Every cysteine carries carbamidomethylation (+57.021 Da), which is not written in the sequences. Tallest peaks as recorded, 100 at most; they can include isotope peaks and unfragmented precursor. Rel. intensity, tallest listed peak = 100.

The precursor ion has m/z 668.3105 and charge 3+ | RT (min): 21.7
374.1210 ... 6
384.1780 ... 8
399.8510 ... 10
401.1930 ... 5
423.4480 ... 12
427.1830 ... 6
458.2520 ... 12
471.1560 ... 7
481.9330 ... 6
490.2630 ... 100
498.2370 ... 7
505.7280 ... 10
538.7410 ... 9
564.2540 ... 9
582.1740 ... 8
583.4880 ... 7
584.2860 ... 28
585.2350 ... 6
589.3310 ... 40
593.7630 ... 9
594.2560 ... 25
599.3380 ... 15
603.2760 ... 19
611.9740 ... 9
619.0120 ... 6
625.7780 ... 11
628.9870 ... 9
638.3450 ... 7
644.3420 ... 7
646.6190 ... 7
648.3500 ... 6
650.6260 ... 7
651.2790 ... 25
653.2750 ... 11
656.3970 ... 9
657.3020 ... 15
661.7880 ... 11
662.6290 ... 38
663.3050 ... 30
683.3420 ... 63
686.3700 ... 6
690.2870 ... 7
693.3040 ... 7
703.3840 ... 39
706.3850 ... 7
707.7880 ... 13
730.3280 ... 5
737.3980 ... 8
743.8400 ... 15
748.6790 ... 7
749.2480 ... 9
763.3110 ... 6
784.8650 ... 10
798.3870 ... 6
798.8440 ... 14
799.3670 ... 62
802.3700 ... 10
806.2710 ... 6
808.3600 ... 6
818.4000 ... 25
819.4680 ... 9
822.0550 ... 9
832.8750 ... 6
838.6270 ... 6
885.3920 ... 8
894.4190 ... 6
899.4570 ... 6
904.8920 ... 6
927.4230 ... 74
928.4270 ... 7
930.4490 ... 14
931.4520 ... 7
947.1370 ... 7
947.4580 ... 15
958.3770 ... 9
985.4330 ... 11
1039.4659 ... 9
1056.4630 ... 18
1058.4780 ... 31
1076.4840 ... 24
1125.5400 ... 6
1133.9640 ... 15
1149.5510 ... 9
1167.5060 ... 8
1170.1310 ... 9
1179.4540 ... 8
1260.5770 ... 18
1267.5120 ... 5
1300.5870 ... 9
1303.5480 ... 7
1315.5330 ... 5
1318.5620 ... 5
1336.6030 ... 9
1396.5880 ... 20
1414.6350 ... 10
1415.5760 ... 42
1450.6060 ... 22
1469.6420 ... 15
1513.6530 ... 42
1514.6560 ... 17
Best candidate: VHFAEVDEEEDNVTVDR
Confidence: high
Mods: none; Theoretical neutral mass: 2001.8916 Da; Neutral mass: 2001.910 Da; Residues whose order the peaks leave open: V1-E5, T14-R17
Matched peaks: 374.1210 (int(DEE)), 401.1930 (y7-NH3 2+), 490.2630 (y4), 538.7410 (y9 2+), 584.2860 (b5), 589.3310 (y5), 594.2560 (y10-H2O 2+), 603.2760 (y10 2+), 662.6290 (p-NH3 3+), 683.3420 (b6), 703.3840 (y6), 707.7880 (b12 2+), 798.3870 (b7), 798.8440 (b14-H2O 2+), 818.4000 (y7), 927.4230 (b8), 928.4270 (b8 13C), 947.4580 (y8), 1056.4630 (b9), 1058.4780 (y9-H2O), 1076.4840 (y9), 1167.5060 (b10-H2O), 1303.5480 (y11-NH3), 1396.5880 (b12-H2O), 1513.6530 (b13), 1514.6560 (b13 13C)

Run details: This sample is of Phytophthora nicotianae origin. Sample details: material: zoospore flagella membrane fraction; time: zoospore stage; medium: V8 liquid medium, then 2% water agar for 7 days, zoospores released in water; extract: membrane-enriched (Mem-PER), SDS-PAGE gel band in-gel tryptic digest. Enzyme: trypsin. These spectra were measured on timsTOF Pro.